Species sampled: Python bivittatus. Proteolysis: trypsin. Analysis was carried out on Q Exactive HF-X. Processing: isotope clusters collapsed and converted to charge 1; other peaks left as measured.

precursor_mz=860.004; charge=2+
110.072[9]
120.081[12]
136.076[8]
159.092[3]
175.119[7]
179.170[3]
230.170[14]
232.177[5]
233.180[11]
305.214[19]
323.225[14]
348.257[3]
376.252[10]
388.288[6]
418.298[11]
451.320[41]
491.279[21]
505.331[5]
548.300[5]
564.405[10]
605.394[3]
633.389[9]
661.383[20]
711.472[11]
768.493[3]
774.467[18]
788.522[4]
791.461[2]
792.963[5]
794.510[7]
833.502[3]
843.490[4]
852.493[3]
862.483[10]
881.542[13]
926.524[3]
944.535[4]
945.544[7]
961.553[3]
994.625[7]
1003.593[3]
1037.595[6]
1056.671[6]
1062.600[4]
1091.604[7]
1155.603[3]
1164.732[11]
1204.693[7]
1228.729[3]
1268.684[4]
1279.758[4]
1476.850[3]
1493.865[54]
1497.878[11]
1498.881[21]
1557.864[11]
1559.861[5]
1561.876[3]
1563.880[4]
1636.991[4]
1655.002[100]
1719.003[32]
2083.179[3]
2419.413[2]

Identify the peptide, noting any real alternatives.
1. (+304.21)-ADGLLSM(+15.99)FLK(+304.21) (confident)

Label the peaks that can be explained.
m/z 451.32: y1 +K(+304.21)
m/z 564.41: y2 +L
m/z 711.47: y3 +F
m/z 945.54: y5 +SM(+15.99)
m/z 1228.73: y8 +GLL
m/z 376.25: b1 +(+304.21)-A
m/z 491.28: b2 +D
m/z 548.30: b3 +G
m/z 661.38: b4 +L
m/z 774.47: b5 +L
m/z 1155.60: b8 +SM(+15.99)F
m/z 1268.68: b9 +L
m/z 794.51: y4-CH4SO
m/z 881.54: y5-CH4SO
m/z 994.63: y6-CH4SO
m/z 1164.73: y8-CH4SO
m/z 1279.76: y9-CH4SO
m/z 843.49: b6-H2O
m/z 944.54: b7-CH4SO
m/z 1091.60: b8-CH4SO
m/z 1204.69: b9-CH4SO
m/z 348.26: a1
m/z 633.39: a4
m/z 1719.00: prec
m/z 120.08: F immonium
m/z 305.21: cleaved tag

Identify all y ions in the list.
y1, y2, y3, y5 and y8.

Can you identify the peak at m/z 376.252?
The ion at m/z 376.252 is b1, corresponding to the first residue (A), charge 1+.

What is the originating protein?
ER membrane protein complex subunit 1 (EMC1, A0A9F2R5J4), residues 432 to 441.